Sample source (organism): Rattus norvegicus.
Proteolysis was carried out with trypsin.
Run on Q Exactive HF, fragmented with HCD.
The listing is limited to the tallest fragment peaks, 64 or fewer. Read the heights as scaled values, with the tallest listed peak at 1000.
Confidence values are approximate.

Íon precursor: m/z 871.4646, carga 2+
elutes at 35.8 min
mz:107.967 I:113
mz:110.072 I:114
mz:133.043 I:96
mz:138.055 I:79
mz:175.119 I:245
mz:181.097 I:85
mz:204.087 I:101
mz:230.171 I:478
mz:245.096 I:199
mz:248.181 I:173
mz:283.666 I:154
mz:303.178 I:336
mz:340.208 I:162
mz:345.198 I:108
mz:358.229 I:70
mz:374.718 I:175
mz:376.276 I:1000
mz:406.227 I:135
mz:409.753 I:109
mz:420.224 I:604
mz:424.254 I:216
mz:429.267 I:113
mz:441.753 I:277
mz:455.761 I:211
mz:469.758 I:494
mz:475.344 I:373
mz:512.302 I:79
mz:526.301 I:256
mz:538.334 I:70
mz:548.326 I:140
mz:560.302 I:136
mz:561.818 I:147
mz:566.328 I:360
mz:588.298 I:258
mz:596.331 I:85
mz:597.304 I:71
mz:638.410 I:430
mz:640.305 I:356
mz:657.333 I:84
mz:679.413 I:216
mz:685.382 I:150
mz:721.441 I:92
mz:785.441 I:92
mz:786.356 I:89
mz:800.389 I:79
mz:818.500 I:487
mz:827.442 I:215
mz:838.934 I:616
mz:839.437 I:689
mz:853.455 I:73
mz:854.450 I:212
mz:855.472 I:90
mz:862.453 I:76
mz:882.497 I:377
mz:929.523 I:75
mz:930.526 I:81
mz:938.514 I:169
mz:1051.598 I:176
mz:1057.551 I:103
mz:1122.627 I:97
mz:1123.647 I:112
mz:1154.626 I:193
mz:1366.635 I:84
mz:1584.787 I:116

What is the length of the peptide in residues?
Its length is 12 residues.

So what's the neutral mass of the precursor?
Applying (m/z − 1.00728) × 2 yields 1740.915 Da.

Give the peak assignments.
y1 at 376.28 | y3 at 548.33 | y4 at 685.38 | y6 at 855.47 | y9 at 1154.63 | b1 at 345.20 | b3 at 588.30 | b8 at 1057.55 | b11 at 1366.64 | a3 at 560.30 | p-H2O++ at 862.45 | H immonium at 110.07 | whole tag at 230.17

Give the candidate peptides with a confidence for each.
[TMT6plex]-DGWPAMGIHGDK[TMT6plex] - 0.99
Probable second peptide in the scan: [TMT6plex]-QAHLC[Carbamidomethyl]VLASNC[Carbamidomethyl]DEPM[Oxidation]YVK[TMT6plex] (3+), giving b2 at 429.27 | y2 at 475.34 | b3 at 566.33 | y3 at 638.41 | b4 at 679.41 | y4 at 785.44 | b5 at 839.44 | y5 at 882.50 | b6 at 938.51 | b7 at 1051.60 | b8 at 1122.63